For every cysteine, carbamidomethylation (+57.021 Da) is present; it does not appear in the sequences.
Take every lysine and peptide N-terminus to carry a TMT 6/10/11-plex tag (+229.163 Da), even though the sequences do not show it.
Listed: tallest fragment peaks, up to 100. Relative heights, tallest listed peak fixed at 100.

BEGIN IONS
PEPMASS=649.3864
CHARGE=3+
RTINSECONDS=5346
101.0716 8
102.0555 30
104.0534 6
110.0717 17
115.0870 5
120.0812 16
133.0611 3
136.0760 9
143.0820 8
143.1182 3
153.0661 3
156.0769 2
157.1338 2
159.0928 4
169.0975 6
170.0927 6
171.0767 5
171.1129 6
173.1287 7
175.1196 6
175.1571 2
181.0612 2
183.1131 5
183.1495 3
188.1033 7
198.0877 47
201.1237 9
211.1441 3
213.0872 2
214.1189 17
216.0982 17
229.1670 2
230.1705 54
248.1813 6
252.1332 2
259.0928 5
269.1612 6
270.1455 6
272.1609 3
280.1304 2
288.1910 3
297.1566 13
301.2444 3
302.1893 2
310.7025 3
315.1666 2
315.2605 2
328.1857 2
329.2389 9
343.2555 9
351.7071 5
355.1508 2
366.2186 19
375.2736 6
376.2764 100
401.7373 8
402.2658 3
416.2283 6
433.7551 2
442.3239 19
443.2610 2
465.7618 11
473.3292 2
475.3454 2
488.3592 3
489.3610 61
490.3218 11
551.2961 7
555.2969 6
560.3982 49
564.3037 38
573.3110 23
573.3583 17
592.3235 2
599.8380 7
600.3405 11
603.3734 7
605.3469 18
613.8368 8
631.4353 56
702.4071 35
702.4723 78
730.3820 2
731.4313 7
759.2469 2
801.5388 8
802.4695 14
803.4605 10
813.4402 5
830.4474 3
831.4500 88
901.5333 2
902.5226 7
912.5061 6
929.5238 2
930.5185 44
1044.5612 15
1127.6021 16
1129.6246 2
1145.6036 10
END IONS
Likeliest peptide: VLMEEVNTVAAALK (0.99)
PTMs: only the fixed ones
Calculated monoisotopic mass: 1945.1324 Da
Precursor error: +2.6 ppm
Taxon: Oreochromis niloticus
Order not shown by the fragments: none
Identified fragments:
  102.0555 Imm-E
  104.0534 Imm-M
  115.0870 internal AA-CO
  143.0820 internal AA
  143.1182 internal VA-CO
  171.1129 internal VA
  173.1287 internal TV-CO
  183.1131 internal TV-H2O
  188.1033 internal NT-CO
  198.0877 internal NT-H2O
  201.1237 internal TV
  214.1189 internal VN
  216.0982 internal NT
  230.1705 intact tag
  259.0928 internal EE
  272.1609 internal TVA
  297.1566 internal VNT-H2O
  301.2444 a1
  315.1666 internal VNT
  329.2389 b1
  376.2764 y1
  442.3239 b2
  489.3610 y2
  560.3982 y3
  573.3583 b3
  631.4353 y4
  702.4071 b4
  702.4723 y5
  801.5388 y6
  803.4605 a5
  813.4402 b5-H2O
  831.4500 b5
  902.5226 a6
  912.5061 b6-H2O
  930.5185 b6
  1044.5612 b7
  1127.6021 b8-H2O
  1145.6036 b8

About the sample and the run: In terms of species, the sample is from Oreochromis niloticus niloticus. The protease used was trypsin. Mass spectrometer: Q Exactive. Fragmentation method: HCD.